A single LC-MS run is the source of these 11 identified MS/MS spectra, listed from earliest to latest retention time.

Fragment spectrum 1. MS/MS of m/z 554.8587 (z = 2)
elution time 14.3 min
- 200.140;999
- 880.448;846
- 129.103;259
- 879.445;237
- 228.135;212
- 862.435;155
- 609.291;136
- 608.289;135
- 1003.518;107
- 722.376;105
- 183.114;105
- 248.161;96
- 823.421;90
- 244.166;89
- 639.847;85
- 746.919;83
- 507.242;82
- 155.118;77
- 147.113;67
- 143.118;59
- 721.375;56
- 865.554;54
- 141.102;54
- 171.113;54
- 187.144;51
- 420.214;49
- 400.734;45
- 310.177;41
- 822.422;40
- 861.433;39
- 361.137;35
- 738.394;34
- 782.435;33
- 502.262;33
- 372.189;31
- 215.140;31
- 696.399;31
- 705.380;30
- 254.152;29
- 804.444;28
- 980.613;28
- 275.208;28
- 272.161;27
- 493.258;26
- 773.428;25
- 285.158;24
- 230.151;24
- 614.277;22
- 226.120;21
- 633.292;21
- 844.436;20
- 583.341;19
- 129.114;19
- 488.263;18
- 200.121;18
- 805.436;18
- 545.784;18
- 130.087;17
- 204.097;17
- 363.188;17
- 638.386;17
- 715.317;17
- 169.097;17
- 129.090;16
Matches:
1) KVGKLPEIPK	high, 90%
Backbone bonds with an ion: 4 of 9
Peak identities:
m/z 147.113: y1
m/z 244.166: y2
m/z 583.341: y5
m/z 980.613: y9
m/z 865.554: b8
m/z 129.103: y1-H2O
m/z 130.087: y1-NH3
Probable second peptide in the scan: NIGTLTSGDTK, 2+, precursor 553.79. Ions: b2 228.135, y2 248.161, b3 285.158, y3 363.188, y5 507.242, y6 608.289, y7 721.375, y8 822.422, y9 879.445

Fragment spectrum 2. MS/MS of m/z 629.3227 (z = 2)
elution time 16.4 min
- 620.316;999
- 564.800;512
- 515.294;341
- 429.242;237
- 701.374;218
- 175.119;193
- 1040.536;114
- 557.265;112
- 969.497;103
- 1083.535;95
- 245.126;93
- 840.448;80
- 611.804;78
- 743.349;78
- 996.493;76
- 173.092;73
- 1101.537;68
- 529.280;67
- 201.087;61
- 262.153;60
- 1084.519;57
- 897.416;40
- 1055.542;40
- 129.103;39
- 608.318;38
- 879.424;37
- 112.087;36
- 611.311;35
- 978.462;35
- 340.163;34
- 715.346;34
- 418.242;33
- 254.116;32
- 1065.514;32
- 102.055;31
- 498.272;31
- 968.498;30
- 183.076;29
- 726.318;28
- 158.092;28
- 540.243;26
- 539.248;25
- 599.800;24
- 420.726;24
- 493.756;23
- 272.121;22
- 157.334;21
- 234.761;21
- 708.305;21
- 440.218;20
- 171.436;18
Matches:
1) EAAERWPGVSR	very high, 99%
Backbone bonds with an ion: 10 of 10
Peak identities:
m/z 175.119: y1
m/z 262.153: y2
m/z 418.242: y4
m/z 515.294: y5
m/z 701.374: y6
m/z 429.242: y7²⁺
m/z 493.756: y8²⁺
m/z 529.280: y9²⁺
m/z 564.800: y10²⁺
m/z 201.087: b2
m/z 272.121: b3
m/z 557.265: b5
m/z 743.349: b6
m/z 897.416: b8
m/z 996.493: b9
m/z 1083.535: b10
m/z 158.092: y1-NH3
m/z 245.126: y2-NH3
m/z 498.272: y5-NH3
m/z 840.448: y7-NH3
m/z 420.726: y7-NH3²⁺
m/z 968.498: y8-H2O
m/z 969.497: y8-NH3
m/z 1040.536: y9-NH3
m/z 183.076: b2-H2O
m/z 254.116: b3-H2O
m/z 540.243: b5-NH3
m/z 726.318: b6-NH3
m/z 1065.514: b10-H2O
m/z 102.055: a1
m/z 173.092: a2
m/z 620.316: p-H2O²⁺
m/z 112.087: immonium R-NH3

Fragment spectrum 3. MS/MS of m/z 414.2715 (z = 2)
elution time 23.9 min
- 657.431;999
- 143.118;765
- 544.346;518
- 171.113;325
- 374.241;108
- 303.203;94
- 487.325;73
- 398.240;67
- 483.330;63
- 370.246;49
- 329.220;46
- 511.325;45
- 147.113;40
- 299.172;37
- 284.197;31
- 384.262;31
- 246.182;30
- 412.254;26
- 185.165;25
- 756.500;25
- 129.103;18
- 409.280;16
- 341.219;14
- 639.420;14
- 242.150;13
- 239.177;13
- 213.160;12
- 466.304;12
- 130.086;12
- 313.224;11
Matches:
1) AVLGLAGVK	very high, 99%
Backbone bonds with an ion: 8 of 8
Peak identities:
m/z 147.113: y1
m/z 246.182: y2
m/z 303.203: y3
m/z 374.241: y4
m/z 487.325: y5
m/z 544.346: y6
m/z 657.431: y7
m/z 329.220: y7²⁺
m/z 756.500: y8
m/z 171.113: b2
m/z 284.197: b3
m/z 341.219: b4
m/z 129.103: y1-H2O
m/z 130.086: y1-NH3
m/z 143.118: a2
m/z 313.224: a4
m/z 185.165: int VL-CO
m/z 213.160: int VL
m/z 242.150: int GLA
m/z 299.172: int GLAG

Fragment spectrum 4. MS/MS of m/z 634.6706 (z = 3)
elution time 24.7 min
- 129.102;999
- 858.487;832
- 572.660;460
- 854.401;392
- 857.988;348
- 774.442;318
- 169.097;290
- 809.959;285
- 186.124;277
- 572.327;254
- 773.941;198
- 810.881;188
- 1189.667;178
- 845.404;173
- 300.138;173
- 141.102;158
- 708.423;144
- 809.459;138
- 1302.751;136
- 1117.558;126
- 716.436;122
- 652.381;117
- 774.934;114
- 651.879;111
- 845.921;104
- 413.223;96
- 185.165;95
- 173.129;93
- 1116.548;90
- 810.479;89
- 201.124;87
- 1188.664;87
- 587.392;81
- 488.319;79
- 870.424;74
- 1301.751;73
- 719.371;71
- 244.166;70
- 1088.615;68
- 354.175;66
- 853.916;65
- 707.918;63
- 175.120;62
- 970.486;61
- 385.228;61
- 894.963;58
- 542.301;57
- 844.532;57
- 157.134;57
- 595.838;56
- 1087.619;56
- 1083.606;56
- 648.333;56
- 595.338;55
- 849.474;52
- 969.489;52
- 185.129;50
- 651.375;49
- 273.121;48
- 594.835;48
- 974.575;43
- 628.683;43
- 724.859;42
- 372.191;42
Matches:
1) LVDEARELEKATDAVSR	high, 90%
Backbone bonds with an ion: 4 of 16
Peak identities:
m/z 175.120: y1
m/z 648.333: y6
m/z 719.371: y7
m/z 894.963: y16²⁺
m/z 185.165: a2
Probable second peptide in the scan: GKPAMILTNEKEVSLIR, 3+, precursor 633.70. Ions: b2 186.124, y4 488.319, y5 587.392, y10 1188.664, y11 1301.751

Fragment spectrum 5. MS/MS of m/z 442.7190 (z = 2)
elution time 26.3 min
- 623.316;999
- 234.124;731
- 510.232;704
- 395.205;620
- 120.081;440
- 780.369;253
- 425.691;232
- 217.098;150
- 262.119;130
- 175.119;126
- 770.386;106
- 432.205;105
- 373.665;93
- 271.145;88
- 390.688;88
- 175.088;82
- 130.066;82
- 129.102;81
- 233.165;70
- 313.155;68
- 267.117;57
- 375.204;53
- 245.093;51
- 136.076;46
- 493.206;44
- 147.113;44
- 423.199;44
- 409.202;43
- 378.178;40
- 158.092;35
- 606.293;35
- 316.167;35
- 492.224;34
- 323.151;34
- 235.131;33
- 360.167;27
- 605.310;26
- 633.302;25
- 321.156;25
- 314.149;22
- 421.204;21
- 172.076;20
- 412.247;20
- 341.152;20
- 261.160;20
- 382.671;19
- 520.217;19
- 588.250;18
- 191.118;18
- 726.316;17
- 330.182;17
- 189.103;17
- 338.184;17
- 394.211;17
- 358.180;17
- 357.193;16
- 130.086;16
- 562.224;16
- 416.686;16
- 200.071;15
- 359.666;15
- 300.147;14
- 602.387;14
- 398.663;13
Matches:
1) NFLDGYR	very high, 99%
Backbone bonds with an ion: 6 of 6
Peak identities:
m/z 175.119: y1
m/z 338.184: y2
m/z 395.205: y3
m/z 510.232: y4
m/z 623.316: y5
m/z 770.386: y6
m/z 262.119: b2
m/z 375.204: b3
m/z 158.092: y1-NH3
m/z 321.156: y2-NH3
m/z 378.178: y3-NH3
m/z 492.224: y4-H2O
m/z 493.206: y4-NH3
m/z 605.310: y5-H2O
m/z 606.293: y5-NH3
m/z 245.093: b2-NH3
m/z 357.193: b3-H2O
m/z 358.180: b3-NH3
m/z 234.124: a2
m/z 233.165: int FL-CO
m/z 261.160: int FL
m/z 120.081: immonium F
m/z 136.076: immonium Y
m/z 235.131: a2 isotope

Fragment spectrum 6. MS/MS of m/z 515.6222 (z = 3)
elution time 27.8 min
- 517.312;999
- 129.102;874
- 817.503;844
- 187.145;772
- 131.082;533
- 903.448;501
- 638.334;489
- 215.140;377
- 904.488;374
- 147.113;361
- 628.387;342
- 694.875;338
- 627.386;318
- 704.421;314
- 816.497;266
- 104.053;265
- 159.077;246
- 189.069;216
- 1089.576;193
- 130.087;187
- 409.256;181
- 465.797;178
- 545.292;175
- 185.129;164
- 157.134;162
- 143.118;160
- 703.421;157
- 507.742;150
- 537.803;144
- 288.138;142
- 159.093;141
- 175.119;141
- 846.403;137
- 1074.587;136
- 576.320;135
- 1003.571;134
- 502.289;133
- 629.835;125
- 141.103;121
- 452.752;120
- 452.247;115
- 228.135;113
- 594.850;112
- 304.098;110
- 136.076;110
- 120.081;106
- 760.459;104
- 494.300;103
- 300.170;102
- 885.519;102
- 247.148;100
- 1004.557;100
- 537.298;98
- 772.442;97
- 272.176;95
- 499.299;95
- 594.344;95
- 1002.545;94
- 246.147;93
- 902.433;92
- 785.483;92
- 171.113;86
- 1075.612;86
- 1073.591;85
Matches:
1) MGVALAVSDDVIKAR	high, 90%
Backbone bonds with an ion: 6 of 14
Peak identities:
m/z 175.119: y1
m/z 452.247: y8²⁺
m/z 1002.545: y9
m/z 1073.591: y10
m/z 537.298: y10²⁺
m/z 189.069: b2
m/z 288.138: b3
m/z 104.053: immonium M
m/z 452.752: y8²⁺ isotope

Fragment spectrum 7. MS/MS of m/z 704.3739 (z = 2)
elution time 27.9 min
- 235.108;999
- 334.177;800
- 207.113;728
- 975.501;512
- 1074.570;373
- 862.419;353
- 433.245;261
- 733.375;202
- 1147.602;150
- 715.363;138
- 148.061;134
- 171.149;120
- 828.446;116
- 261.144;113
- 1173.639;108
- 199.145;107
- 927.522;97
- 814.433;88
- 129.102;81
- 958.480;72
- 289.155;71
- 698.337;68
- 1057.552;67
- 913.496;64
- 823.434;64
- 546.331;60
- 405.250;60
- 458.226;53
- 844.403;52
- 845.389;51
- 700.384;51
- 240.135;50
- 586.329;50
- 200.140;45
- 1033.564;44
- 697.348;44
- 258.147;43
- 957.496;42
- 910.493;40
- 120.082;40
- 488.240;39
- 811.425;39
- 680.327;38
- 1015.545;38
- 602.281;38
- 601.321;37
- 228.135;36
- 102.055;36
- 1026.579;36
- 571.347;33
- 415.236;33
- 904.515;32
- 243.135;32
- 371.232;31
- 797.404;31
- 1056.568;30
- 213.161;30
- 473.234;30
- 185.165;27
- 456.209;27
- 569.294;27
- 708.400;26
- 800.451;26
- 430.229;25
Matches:
1) SFVVIEKTENLE	very high, 99%
Backbone bonds with an ion: 9 of 11
Peak identities:
m/z 148.061: y1
m/z 261.144: y2
m/z 733.375: y6
m/z 862.419: y7
m/z 975.501: y8
m/z 1074.570: y9
m/z 1173.639: y10
m/z 235.108: b2
m/z 334.177: b3
m/z 433.245: b4
m/z 546.331: b5
m/z 904.515: b8
m/z 1033.564: b9
m/z 1147.602: b10
m/z 243.135: y2-H2O
m/z 715.363: y6-H2O
m/z 844.403: y7-H2O
m/z 845.389: y7-NH3
m/z 957.496: y8-H2O
m/z 958.480: y8-NH3
m/z 1056.568: y9-H2O
m/z 1057.552: y9-NH3
m/z 415.236: b4-H2O
m/z 1015.545: b9-H2O
m/z 207.113: a2
m/z 405.250: a4
m/z 171.149: int VV-CO
m/z 185.165: int VI-CO
m/z 199.145: int VV
m/z 200.140: int NL-CO
m/z 213.161: int VI
m/z 228.135: int NL
m/z 240.135: int EK-H2O
m/z 258.147: int EK
m/z 371.232: int IEK
m/z 458.226: int TENL
m/z 473.234: int KTEN
m/z 488.240: int EKTE
m/z 102.055: immonium E
m/z 120.082: immonium F

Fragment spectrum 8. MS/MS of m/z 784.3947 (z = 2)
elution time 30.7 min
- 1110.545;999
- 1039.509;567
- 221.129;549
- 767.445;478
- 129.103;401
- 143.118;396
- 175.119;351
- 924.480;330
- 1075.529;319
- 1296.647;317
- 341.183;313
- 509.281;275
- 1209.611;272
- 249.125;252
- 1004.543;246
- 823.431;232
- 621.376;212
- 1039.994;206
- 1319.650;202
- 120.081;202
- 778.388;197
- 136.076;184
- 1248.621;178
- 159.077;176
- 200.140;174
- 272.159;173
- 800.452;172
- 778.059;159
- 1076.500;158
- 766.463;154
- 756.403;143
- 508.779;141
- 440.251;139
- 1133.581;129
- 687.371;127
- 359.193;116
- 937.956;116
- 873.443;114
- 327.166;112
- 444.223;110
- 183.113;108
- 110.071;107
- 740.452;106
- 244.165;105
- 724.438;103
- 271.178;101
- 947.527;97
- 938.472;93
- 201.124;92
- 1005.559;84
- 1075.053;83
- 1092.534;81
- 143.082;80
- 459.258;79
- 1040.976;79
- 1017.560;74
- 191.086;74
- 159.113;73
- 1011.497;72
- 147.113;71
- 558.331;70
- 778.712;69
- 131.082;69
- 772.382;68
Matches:
1) TFADEGFIEVNTPK	high, 90%
Backbone bonds with an ion: 11 of 13
Peak identities:
m/z 147.113: y1
m/z 244.165: y2
m/z 459.258: y4
m/z 558.331: y5
m/z 687.371: y6
m/z 800.452: y7
m/z 947.527: y8
m/z 1004.543: y9
m/z 1133.581: y10
m/z 1248.621: y11
m/z 1319.650: y12
m/z 249.125: b2
m/z 129.103: y1-H2O
m/z 221.129: a2
m/z 120.081: immonium F

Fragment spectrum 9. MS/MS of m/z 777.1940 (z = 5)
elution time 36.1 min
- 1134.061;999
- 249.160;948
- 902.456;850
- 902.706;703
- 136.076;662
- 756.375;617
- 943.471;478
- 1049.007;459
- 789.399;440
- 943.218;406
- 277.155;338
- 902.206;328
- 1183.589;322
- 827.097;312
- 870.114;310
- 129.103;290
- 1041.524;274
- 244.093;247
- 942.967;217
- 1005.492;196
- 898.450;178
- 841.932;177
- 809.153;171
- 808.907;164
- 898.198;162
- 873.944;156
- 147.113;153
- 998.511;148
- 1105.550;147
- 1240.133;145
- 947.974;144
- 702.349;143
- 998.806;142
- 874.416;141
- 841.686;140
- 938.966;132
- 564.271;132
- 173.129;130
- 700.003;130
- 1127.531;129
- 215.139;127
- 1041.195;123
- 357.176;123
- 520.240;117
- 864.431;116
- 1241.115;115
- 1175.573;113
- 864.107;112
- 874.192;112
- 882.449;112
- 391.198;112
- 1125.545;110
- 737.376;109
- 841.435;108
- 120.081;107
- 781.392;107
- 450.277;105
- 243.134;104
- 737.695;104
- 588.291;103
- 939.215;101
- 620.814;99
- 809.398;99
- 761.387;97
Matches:
1) IYNELQKDGNVELVGLSDMNKDRLNEVSEEFGVK	high, 90%
Backbone bonds with an ion: 17 of 33
Peak identities:
m/z 147.113: y1
m/z 450.277: y4
m/z 882.449: y15²⁺
m/z 947.974: y16²⁺
m/z 1005.492: y17²⁺
m/z 1049.007: y18²⁺
m/z 1105.550: y19²⁺
m/z 737.376: y19³⁺
m/z 1134.061: y20²⁺
m/z 756.375: y20³⁺
m/z 1183.589: y21²⁺
m/z 789.399: y21³⁺
m/z 1240.133: y22²⁺
m/z 827.097: y22³⁺
m/z 870.114: y23³⁺
m/z 998.511: y27³⁺
m/z 1041.195: y28³⁺
m/z 277.155: b2
m/z 391.198: b3
m/z 520.240: b4
m/z 761.387: b6
m/z 1175.573: b10
m/z 588.291: b10²⁺
m/z 702.349: b12²⁺
m/z 129.103: y1-H2O
m/z 873.944: y15-NH3²⁺
m/z 938.966: y16-H2O²⁺
m/z 1125.545: y20-NH3²⁺
m/z 249.160: a2
m/z 215.139: int EL-CO
m/z 243.134: int EL
m/z 244.093: int NE
m/z 357.176: int NEL
m/z 120.081: immonium F
m/z 136.076: immonium Y
m/z 1041.524: y28³⁺ isotope

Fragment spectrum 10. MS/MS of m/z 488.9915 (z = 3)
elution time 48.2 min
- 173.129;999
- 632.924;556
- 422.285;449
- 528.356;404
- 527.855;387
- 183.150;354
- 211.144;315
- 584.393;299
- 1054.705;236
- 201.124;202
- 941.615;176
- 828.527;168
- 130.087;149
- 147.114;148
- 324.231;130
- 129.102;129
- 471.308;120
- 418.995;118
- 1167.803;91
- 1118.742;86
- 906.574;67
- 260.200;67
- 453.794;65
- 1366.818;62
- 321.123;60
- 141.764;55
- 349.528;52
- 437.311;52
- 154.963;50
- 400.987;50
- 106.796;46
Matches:
1) SLPLLLVVRDVLK	very high, 99%
Backbone bonds with an ion: 7 of 12
Peak identities:
m/z 147.114: y1
m/z 260.200: y2
m/z 828.527: y7
m/z 941.615: y8
m/z 471.308: y8²⁺
m/z 1054.705: y9
m/z 527.855: y9²⁺
m/z 1167.803: y10
m/z 584.393: y10²⁺
m/z 632.924: y11²⁺
m/z 422.285: y11³⁺
m/z 201.124: b2
m/z 129.102: y1-H2O
m/z 130.087: y1-NH3
m/z 173.129: a2
m/z 183.150: int LP-CO
m/z 211.144: int LP
m/z 324.231: int LPL
m/z 437.311: int LPLL
m/z 528.356: y9²⁺ isotope

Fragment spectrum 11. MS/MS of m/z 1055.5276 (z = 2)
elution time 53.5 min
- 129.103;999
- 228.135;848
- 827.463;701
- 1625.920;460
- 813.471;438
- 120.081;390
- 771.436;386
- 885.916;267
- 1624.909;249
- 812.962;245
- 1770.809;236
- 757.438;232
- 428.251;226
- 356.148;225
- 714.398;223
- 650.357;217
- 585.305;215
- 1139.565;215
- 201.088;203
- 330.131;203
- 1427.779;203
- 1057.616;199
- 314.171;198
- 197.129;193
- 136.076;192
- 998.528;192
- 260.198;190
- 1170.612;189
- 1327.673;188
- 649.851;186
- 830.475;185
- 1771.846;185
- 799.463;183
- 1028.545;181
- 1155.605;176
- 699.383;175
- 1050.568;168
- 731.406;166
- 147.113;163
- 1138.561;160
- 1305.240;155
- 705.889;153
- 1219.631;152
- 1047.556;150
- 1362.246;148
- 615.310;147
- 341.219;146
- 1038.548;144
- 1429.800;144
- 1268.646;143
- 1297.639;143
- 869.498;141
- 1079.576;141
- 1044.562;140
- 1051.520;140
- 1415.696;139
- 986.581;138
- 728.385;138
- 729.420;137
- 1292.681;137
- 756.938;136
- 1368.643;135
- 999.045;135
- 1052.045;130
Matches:
1) LNIPEEFESFYGVAFGYK	high, 90%
Backbone bonds with an ion: 6 of 17
Peak identities:
m/z 147.113: y1
m/z 585.305: y5
m/z 1051.520: y9
m/z 1138.561: y10
m/z 228.135: b2
m/z 341.219: b3
m/z 129.103: y1-H2O
m/z 120.081: immonium F
m/z 136.076: immonium Y
m/z 1139.565: y10 isotope

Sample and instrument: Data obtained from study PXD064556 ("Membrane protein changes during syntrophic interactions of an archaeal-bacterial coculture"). Species listed for the study: Nitratidesulfovibrio vulgaris str. Hildenborough and Methanococcus maripaludis S2. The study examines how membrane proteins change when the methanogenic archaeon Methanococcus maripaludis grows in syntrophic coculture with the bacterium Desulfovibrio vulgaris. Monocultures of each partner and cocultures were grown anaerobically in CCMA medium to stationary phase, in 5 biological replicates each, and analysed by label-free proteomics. Sample conditions: treatment: monoculture; material: whole cells; medium: CCMA medium, anaerobic, 37 °C; time: stationary phase. The protein sample was treated with trypsin for digestion. Tandem mass spectra were obtained on Orbitrap Exploris 480 by means of HCD fragmentation.